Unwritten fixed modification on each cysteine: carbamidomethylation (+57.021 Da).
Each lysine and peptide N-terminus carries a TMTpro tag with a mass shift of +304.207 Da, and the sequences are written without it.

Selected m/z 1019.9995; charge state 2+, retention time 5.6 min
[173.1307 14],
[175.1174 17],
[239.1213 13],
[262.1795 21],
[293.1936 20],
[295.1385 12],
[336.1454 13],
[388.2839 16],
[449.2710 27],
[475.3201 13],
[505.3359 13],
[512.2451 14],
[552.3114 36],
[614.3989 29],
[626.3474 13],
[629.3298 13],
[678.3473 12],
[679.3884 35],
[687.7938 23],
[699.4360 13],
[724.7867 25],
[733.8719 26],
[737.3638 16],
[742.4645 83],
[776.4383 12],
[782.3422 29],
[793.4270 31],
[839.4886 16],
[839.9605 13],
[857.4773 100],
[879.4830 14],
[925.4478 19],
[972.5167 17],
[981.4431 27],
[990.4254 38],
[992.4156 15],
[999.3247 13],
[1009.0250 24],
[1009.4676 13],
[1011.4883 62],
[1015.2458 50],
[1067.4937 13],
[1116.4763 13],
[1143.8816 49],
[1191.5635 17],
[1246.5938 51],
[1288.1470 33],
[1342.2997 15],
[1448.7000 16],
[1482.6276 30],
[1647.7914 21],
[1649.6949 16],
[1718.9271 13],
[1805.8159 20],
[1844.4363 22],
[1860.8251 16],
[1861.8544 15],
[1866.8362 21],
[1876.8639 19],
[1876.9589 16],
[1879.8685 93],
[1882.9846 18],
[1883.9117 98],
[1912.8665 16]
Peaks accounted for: y1 at 175.1174 | b2 at 449.2710 | a3 at 552.3114 | y6 at 614.3989 | b4 at 679.3884 | y7 at 742.4645 | b5 at 793.4270 | y8-H2O at 839.4886 | y8 at 857.4773 | y9 at 972.5167 | precursor-NH3++ at 1011.4883 | b7 at 1067.4937 | y11 at 1246.5938 | b11 at 1482.6276 | y15 at 1647.7914
Putative IDs:
1) SGMVNCNDDQGVLLGR (almost certain, 99%)
Chemical formula: C76[13C]7H140N24[15N]2O29S2
Calculated mass: 2037.9896 Da
Bond coverage: 10 of 15
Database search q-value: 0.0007
Source protein: Protein-glutamine gamma-glutamyltransferase 2 (TGM2, P21980)
Residues: 225-240
Neutral mass: 2037.984 Da

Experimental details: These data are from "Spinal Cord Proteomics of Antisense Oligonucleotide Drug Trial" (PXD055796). The origin of the sample is Homo sapiens. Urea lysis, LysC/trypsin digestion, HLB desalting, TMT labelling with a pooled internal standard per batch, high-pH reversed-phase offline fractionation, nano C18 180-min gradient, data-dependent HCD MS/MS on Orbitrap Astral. Conditions of this sample: run type: fraction series; material: spinal cord tissue; extract: high-pH reversed-phase peptide fraction; fraction: 62. Protein cleavage by trypsin. Acquisition details: instrument Orbitrap Astral, fragmentation HCD.